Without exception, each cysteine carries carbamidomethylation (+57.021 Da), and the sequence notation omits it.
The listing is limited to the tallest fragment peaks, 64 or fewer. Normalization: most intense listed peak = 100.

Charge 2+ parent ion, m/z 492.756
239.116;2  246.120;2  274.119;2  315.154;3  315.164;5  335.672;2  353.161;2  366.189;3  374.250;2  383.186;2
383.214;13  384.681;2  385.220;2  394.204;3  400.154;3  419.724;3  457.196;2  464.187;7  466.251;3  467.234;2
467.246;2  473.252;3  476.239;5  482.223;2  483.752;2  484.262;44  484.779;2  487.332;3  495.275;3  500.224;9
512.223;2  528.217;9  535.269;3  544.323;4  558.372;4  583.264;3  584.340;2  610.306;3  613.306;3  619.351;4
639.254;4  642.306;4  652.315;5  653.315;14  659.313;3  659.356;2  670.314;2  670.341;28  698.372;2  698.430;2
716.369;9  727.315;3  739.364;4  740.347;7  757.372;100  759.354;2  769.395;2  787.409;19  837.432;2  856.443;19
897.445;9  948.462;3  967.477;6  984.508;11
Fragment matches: y3 at 383.214, y4 at 484.262, y5 at 670.341, y5++ at 335.672, y6 at 757.372, y7 at 856.443, b4 at 315.164, y3-NH3 at 366.189, y4-H2O at 466.251, y4-NH3 at 467.234, y5-NH3 at 653.315, y6-NH3 at 740.347, y7-H2O++ at 419.724, parent-H2O++ at 483.752, int. TH at 239.116, int. SW at 274.119, int. SWTH at 512.223
Rank 1: GAVSWTHAR
Est. probability: 99%
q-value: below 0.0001 | Protein: Iron-regulated outer membrane virulence protein (CCNA_01196, A0A0H3C8V7) | Position in protein: 536-544 | Observed mass: 983.497 Da | Order taken from the database: G1-A2, H7-R9

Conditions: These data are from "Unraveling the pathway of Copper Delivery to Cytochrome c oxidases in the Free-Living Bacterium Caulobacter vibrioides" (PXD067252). The sample was prepared from Caulobacter vibrioides NA1000. Conditions of this sample: strain: NA1000; material: whole cells. The digest was prepared with trypsin. Which instrument? timsTOF Pro.